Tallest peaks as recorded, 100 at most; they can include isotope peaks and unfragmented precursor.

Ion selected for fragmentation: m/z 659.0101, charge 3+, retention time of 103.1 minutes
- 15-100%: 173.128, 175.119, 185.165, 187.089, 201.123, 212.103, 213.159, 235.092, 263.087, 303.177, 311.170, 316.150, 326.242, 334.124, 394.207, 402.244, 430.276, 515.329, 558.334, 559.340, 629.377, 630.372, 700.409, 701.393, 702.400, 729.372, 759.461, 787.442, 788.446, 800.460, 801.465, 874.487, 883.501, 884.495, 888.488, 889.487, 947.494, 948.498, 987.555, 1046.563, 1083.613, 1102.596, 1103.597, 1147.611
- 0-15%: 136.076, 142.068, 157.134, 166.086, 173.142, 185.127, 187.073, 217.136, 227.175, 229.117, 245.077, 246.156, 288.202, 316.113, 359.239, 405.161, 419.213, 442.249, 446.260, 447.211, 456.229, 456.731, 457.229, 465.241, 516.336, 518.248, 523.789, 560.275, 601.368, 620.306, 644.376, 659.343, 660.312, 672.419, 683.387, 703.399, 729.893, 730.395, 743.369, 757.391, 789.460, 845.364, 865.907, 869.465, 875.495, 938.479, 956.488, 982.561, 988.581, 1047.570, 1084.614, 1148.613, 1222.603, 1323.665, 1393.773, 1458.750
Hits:
#1 MMAIAPNVTVM[+15.9949]VGELVGAR (secure)
Mods: oxidation on M11; Elemental formula: C84H147N23O25S3; Precursor mass error: -0.8 ppm; Explained intensity: 39%; From protein: Nucleolar protein 58 (NOP58, Q9Y2X3); Residues: 279-297; Precursor neutral mass: 1974.008 Da; Order taken from the database: P6-V8
Labelled peaks: y1 = 175.119, a2 = 235.092, b2-H2O = 245.077, y2 = 246.156, b2 = 263.087, y3 = 303.177, internal-PNV = 311.170, b3-H2O = 316.113, b3 = 334.124, y4 = 402.244, a4 = 419.213, b4 = 447.211, y5 = 515.329, y5 isotope = 516.336, b5 = 518.248, y10 2+ = 523.789, y6 = 644.376, y7-H2O = 683.387, y7 = 701.393, y7 isotope = 702.400, y7 2nd isotope = 703.399, y8 = 800.460, y8 isotope = 801.465, y9-CH4SO = 883.501, y9 = 947.494, y9 isotope = 948.498, y10-CH4SO = 982.561, y10 = 1046.563, y10 isotope = 1047.570, y11-CH4SO = 1083.613, y11-CH4SO isotope = 1084.614, y11 = 1147.611, y11 isotope = 1148.613, y14-CH4SO = 1393.773

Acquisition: The material is from Homo sapiens. Recorded for this sample: method: label-free. Proteolysis: trypsin. Which fragmentation method? HCD.